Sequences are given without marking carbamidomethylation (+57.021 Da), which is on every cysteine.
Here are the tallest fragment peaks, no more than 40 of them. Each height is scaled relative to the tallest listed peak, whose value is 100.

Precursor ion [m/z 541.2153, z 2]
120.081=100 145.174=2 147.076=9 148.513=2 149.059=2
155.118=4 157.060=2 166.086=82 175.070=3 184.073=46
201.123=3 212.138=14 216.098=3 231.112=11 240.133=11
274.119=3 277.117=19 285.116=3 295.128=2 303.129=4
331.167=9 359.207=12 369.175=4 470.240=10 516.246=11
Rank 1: SSQFGS(+79.97)LEF - 98%
Elemental formula: C45H65N10O19P
Theoretical neutral mass: 1080.4165 Da
Cleavages seen: 4 of 8
Source protein: Anaphase-promoting complex subunit CDC26 (CDC26, Q8NHZ8)
Residues: 77-85
Neutral mass: 1080.416 Da
Explained peaks:
120.081=100 [imm. F] 145.174=2 [none] 147.076=9 [a2] 148.513=2 [none] 149.059=2 [none]
155.118=4 [none] 157.060=2 [b2-H2O] 166.086=82 [y1] 175.070=3 [b2] 184.073=46 [none]
201.123=3 [none] 212.138=14 [none] 216.098=3 [int SQ] 231.112=11 [none] 240.133=11 [none]
274.119=3 [none] 277.117=19 [y2-H2O] 285.116=3 [b3-H2O] 295.128=2 [y2] 303.129=4 [b3]
331.167=9 [none] 359.207=12 [none] 369.175=4 [none] 470.240=10 [none] 516.246=11 [none]

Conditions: The analysed material came from Homo sapiens. Proteomic and phosphoproteomic profiling of a panel of AML, esophageal and hepatocellular carcinoma cell lines, each grown in three independent cultures, to train a machine learning model that ranks anti-cancer drugs by efficacy. Runs are basal profiles without drug treatment. Sample conditions: material: cancer cell line. Proteins were digested with trypsin. Instrument of acquisition: Q Exactive Plus.